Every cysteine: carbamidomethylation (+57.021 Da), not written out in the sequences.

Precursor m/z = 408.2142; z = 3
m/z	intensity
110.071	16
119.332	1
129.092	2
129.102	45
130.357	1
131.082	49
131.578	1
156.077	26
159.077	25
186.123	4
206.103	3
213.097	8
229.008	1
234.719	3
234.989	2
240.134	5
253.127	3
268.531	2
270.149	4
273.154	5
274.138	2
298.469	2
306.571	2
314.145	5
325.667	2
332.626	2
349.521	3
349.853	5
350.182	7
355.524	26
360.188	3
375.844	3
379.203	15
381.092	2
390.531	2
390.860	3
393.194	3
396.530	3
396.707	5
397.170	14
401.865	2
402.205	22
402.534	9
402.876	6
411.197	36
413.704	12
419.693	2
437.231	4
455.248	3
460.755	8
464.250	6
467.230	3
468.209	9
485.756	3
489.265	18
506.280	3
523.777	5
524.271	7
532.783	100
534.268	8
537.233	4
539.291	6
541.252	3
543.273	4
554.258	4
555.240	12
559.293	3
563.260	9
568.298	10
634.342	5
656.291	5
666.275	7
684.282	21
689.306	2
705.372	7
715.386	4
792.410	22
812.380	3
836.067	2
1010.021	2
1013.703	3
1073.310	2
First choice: SASGKSAQRPPH
Conf.: confident, 99%
Molecular formula: C50H83N19O17; Error: -0.5 ppm; Observed mass: 1221.621 Da; Residues the ladder does not order: none
Peak identities:
  532.783 y10^2
  131.082 a2
  355.524 y10^3
  156.077 y1
  159.077 b2
  402.205 precursor-H2O^3
  792.410 y7
  489.265 y9^2
  110.071 immonium H
  379.203 y11^3
  568.298 y11^2
  402.534 precursor-NH3^3
  460.755 y8^2
  705.372 y6
  350.182 y3
  524.271 y10-NH3^2
  396.707 y7^2
  273.154 internal SGK
  634.342 y5
  523.777 y10-H2O^2
  437.231 b9^2
  186.123 internal GK
  360.188 internal SGKS
  559.293 y11-H2O^2
  485.756 b10^2
  506.280 y4
  253.127 y2

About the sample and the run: The spectra were recorded with HCD fragmentation. Source: synthetic peptides.